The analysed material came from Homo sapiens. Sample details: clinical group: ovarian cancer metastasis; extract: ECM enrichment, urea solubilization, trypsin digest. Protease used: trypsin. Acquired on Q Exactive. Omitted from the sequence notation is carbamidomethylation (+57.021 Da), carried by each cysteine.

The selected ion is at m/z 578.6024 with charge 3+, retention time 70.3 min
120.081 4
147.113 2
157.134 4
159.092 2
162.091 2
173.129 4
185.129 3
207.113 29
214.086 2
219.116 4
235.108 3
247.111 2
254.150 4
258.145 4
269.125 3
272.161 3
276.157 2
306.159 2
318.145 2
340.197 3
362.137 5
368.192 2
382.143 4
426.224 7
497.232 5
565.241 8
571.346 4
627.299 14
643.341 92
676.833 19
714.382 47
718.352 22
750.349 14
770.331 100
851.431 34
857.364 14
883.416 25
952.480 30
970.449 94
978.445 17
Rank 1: SFM[Oxidation]VN[Deamidated]WTHAPGNVEK
Confidence: 95%
Elemental formula: C77H112N20O24S
Mass error: -1.5 ppm
Explained intensity: 55%
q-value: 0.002
Protein: Collagen alpha-1(XIV) chain (COL14A1, Q05707)
Protein positions: 368-382
Taxon: Homo sapiens
Precursor neutral mass: 1732.785 Da
Annotated peaks: {"y6": 643.341, "y7": 714.382, "y8": 851.431, "y9": 952.480, "a2": 207.113, "y13-CH4SO^2": 718.352, "y12^2": 676.833, "y13^2": 750.349, "y11^2": 627.299, "y8^2": 426.224, "int(M[Oxidation]VN[Deamidated])": 362.137, "y2-H2O": 258.145, "b3": 382.143, "imm. F": 120.081, "int(M[Oxidation]V-CO)": 219.116, "b2": 235.108, "int(PGN)": 269.125, "y2": 276.157, "int(PGNV)": 368.192, "y1": 147.113, "int(M[Oxidation]V)": 247.111, "int(HAP)": 306.159, "b3-CH4SO": 318.145, "imm. W": 159.092}